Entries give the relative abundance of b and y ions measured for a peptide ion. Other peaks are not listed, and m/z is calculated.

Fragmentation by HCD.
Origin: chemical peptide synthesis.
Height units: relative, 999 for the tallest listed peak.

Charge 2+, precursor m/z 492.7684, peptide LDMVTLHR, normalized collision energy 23
175.12 130 y1
229.12 360 b2
312.18 130 y2
313.19 40 y5 2+
360.16 360 b3
378.71 999 y6 2+
425.26 160 y3
436.23 310 y7 2+
459.23 90 b4
526.31 919 y4
560.27 30 b5
625.38 440 y5
673.36 20 b6
756.42 500 y6
810.42 60 b7
871.45 240 y7

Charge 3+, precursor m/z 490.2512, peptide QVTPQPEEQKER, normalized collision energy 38
175.12 180 y1
228.13 60 b2
304.16 100 y2
329.18 40 b3
345.18 10 y5 2+
409.70 30 y6 2+
432.26 140 y3
458.23 490 y7 2+
522.26 10 y8 2+
560.32 180 y4
570.79 50 y9 2+
621.31 30 y10 2+
689.36 320 y5
818.40 190 y6
915.45 999 y7
1043.51 40 y8
1140.56 20 y9

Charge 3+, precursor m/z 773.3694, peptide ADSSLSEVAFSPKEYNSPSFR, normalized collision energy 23
187.07 150 b2
274.10 60 b3
361.14 40 b4
474.22 70 b5
506.27 30 y4
561.25 20 b6
593.30 20 y5
612.80 100 y10 2+
656.32 190 y11 2+
690.29 20 b7
707.35 30 y6
729.85 140 y12 2+
765.37 290 y13 2+
789.36 20 b8
814.91 240 y14 2+
860.40 10 b9
870.41 40 y7
879.43 230 y15 2+
922.94 999 y16 2+
979.49 310 y17 2+
999.45 20 y8
1023.00 200 y18 2+
1066.52 310 y19 2+
1124.03 40 y20 2+
1224.60 40 y10
1311.63 20 y11

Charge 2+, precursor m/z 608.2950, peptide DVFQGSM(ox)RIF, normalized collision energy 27
166.09 70 y1
215.10 350 b2
279.17 20 y2
362.17 170 b3
427.71 100 y7 2+
435.27 60 y3
469.21 70 b8 2+
490.23 40 b4
501.25 420 y8 2+
525.76 20 b9 2+
547.25 30 b5
582.31 40 y4
669.34 120 y5
726.36 999 y6
854.42 400 y7
1001.49 320 y8
1050.50 50 b9

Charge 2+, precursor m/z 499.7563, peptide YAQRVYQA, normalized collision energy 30
218.11 200 y2
235.11 440 b2
309.67 110 b5 2+
381.18 90 y3
391.20 210 b6 2+
455.23 100 b7 2+
519.27 340 b4
618.34 559 b5
636.35 250 y5
764.40 999 y6
781.40 899 b6
835.44 529 y7
909.46 100 b7

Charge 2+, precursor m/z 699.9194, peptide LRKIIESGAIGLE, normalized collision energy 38
148.06 999 y1
261.14 480 y2
270.19 130 b2
318.17 90 y3
377.25 30 b6 2+
398.29 130 b3
420.77 40 b7 2+
431.25 80 y4
449.28 80 b8 2+
484.80 180 b9 2+
511.37 150 b4
569.85 50 b11 2+
624.46 190 b5
753.50 310 b6
840.53 50 b7
897.55 250 b8
968.59 929 b9
1081.67 160 b10
1138.69 709 b11

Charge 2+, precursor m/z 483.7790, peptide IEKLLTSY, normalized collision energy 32
182.08 999 y1
243.13 200 b2
269.11 579 y2
370.16 60 y3
371.23 230 b3
483.24 30 y4
484.31 410 b4
596.33 40 y5
597.40 60 b5
698.44 90 b6
724.42 460 y6
785.48 40 b7
853.47 400 y7

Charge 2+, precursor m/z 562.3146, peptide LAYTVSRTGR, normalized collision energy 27
175.12 629 y1
185.13 629 b2
232.14 136 y2
333.19 296 y3
338.20 74 y6 2+
348.19 271 b3
388.72 259 y7 2+
449.24 222 b4
470.25 999 y8 2+
489.29 86 y4
505.77 481 y9 2+
548.31 99 b5
576.32 333 y5
675.39 173 y6
776.44 284 y7
791.44 160 b7
939.50 197 y8
949.51 382 b9

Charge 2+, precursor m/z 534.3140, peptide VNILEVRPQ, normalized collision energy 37
147.08 30 y1
214.12 999 b2
244.13 240 y2
327.20 140 b3
400.23 90 y3
499.30 480 y4
628.34 629 y5
741.43 739 y6
824.50 10 b7
854.51 280 y7
968.55 70 y8